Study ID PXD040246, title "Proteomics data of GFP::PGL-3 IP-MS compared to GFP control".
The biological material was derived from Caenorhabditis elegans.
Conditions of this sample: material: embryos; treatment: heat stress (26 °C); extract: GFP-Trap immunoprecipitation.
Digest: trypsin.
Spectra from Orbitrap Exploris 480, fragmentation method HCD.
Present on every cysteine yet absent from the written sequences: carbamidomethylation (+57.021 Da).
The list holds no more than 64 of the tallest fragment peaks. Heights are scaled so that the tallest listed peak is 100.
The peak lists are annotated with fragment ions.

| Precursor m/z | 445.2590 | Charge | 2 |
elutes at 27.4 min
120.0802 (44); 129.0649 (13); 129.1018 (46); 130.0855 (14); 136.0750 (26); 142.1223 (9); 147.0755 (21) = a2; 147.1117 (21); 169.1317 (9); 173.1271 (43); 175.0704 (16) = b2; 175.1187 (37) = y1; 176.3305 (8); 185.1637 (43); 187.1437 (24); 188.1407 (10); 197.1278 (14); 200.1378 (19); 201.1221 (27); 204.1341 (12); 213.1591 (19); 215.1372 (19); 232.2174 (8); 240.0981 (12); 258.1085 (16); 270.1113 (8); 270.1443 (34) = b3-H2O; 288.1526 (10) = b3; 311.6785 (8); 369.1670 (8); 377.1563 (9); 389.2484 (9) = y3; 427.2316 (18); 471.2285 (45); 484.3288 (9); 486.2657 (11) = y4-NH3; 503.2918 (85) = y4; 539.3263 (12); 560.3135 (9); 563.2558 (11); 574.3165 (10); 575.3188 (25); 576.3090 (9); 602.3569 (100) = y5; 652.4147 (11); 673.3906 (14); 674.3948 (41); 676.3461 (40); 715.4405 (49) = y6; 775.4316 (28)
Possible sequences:
* SSLVNTLR (probable)
PTMs: none | Chemical formula: C37H68N12O13 | Mass error: +0.6 ppm | Intensity explained: 33% | Protein: Nucleolar GTP-binding protein 2 (ngp-1, Q9XXN4) | Position in protein: 339-346 | Protein's organism: Caenorhabditis elegans | Neutral mass: 888.503 Da